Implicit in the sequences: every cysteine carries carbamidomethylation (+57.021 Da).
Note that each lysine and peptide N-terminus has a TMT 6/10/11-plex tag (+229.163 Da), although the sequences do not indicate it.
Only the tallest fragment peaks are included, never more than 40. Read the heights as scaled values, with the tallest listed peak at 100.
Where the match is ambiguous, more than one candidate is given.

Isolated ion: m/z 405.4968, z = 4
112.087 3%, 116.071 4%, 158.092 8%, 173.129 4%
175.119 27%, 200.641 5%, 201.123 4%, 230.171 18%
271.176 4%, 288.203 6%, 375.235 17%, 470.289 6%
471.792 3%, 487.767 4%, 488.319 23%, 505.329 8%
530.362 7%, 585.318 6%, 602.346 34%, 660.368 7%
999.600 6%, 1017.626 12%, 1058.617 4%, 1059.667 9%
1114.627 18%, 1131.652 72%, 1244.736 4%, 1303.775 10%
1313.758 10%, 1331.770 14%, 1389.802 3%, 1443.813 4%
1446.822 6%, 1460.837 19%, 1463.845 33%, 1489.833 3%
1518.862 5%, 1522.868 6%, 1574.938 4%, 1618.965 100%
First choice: RTDKGDLSLR
Confidence in the match: very high, 99%
Elemental formula: C63[13C]8H125N19[15N]2O21 | Calculated mass: 1617.9568 Da | Matched intensity: 77% | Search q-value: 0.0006 | Observed mass: 1617.958 Da
Labelled peaks: 1618.97: precursor; 1131.65: b6; 602.35: b3; 175.12: y1; 488.32: y4; 1114.63: b6-NH3; 230.17: whole tag; 375.24: y3; 1331.77: b8; 1017.63: y7; 1303.78: a8; 1313.76: b8-H2O; 158.09: y1-NH3; 660.37: y6; 470.29: b2-NH3; 585.32: b3-NH3; 999.60: b5-NH3; 288.20: y2; 271.18: y2-NH3; 201.12: int LS; 1244.74: b7; 173.13: int LS-CO; 471.79: b4-NH3++; 112.09: imm. R-NH3

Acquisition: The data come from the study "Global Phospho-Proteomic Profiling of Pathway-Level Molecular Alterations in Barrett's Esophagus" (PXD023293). The sample was sourced from Homo sapiens. Conditions of this sample: material: esophageal biopsy; multiplexed: Barrett's esophagus, paired adjacent normal and non-Barrett's control biopsies. Peptides were generated by digestion with trypsin. Instrument | Q Exactive HF-X. Fragments with a clear isotope pattern were recalculated as singly charged ions.